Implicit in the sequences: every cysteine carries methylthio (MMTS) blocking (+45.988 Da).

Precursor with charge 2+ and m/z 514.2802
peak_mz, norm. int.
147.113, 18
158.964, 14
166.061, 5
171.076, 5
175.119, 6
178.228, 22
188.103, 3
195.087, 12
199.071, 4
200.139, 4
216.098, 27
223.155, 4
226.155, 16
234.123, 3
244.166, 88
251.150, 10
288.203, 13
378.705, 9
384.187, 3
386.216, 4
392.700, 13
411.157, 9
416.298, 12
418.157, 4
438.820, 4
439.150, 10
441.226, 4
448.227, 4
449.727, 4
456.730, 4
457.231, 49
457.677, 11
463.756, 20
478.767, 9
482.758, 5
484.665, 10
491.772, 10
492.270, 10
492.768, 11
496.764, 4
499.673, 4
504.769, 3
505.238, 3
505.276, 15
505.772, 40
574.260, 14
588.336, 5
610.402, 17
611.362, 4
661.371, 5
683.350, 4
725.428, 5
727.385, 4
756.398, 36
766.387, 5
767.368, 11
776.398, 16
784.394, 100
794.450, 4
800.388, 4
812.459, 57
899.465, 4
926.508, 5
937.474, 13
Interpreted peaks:
y1 +K 147.11
y2 +P 244.17
y5 +RPL 610.40
y6 +D 725.43
y7 +S 812.46
y8 +N 926.51
y8^2+ 463.76
b2 +TN 216.10
b4 +SD 418.16
b5 +R 574.26
b7 +PL 784.39
b7^2+ 392.70
b8^2+ +P 441.23
y2-H2O 226.16
y7-H2O 794.45
b2-NH3 199.07
b7-H2O 766.39
b7-NH3 767.37
b7-NH3^2+ 384.19
a2 188.10
a7 756.40
p-H2O^2+ 505.28
p-NH3^2+ 505.77
Proposed sequence: TNSDRPLPK, probability 0.99
Modified residues: none
Mass error: +0.0 ppm
Intensity explained: 60%
Backbone bonds with an ion: 7 of 8
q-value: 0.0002
Protein match: Structure-specific endonuclease subunit EME1 (Eme1, Q8BJW7)
Organism: Mus musculus
Measured neutral mass: 1026.546 Da

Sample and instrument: Species of origin: Mus musculus. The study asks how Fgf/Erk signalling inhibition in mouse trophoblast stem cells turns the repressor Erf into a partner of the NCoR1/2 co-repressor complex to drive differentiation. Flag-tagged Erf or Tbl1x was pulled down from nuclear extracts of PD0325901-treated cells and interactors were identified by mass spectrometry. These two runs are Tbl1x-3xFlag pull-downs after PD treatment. Proteins were subjected to digestion with trypsin. Peptides were fragmented with HCD.